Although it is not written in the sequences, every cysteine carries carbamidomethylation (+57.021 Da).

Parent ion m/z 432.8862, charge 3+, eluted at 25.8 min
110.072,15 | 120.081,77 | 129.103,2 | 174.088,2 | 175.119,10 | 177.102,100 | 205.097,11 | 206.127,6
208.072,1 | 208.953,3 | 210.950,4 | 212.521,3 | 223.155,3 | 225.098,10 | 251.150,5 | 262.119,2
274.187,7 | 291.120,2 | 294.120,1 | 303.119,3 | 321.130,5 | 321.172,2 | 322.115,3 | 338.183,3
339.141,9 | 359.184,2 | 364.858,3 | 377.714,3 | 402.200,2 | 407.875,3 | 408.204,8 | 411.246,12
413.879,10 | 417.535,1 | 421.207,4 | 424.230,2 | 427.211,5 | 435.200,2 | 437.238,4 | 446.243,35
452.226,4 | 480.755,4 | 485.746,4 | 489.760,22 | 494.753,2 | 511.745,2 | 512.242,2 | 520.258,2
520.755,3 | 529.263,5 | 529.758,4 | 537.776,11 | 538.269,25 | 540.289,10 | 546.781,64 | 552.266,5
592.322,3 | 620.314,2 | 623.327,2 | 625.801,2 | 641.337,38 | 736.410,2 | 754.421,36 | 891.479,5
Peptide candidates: {"GFNSHLTEHVR": "99%"}
Molecular formula: C56H85N19O17
Monoisotopic mass: 1295.6371 Da
Error: -0.2 ppm
Bond coverage: 10 of 10
Source protein: Zinc finger protein 251 (ZNF251, Q9BRH9)
Observed mass: 1295.637 Da
Labelled peaks: a2 177.102 | F immonium 120.081 | y9^2 546.781 | y5 641.337 | y6 754.421 | y7^2 446.243 | y9-NH3^2 538.269 | y8^2 489.760 | H immonium 110.072 | y3 411.246 | b2 205.097 | y9-H2O^2 537.776 | int SH 225.098 | y10^3 413.879 | y1 175.119 | y4 540.289 | int NSH 339.141 | y2 274.187 | y3^2 206.127 | int NSH-H2O 321.130 | precursor-NH3^3 427.211 | y7 891.479 | int HL 251.150 | int NSHL 452.226 | y7-H2O^2 437.238 | y8-H2O^2 480.755 | int HL-CO 223.155 | y6^2 377.714 | int SHL 338.183 | y9^3 364.858 | y10^2 620.314 | y6-H2O 736.410 | y5^2 321.172 | int FN 262.119 | y5-H2O 623.327

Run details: Sample: Homo sapiens. Conditions of this sample: strain: U2OS; material: cells; method: Q Exactive HF; fraction: F5. Spectra were acquired by HCD fragmentation.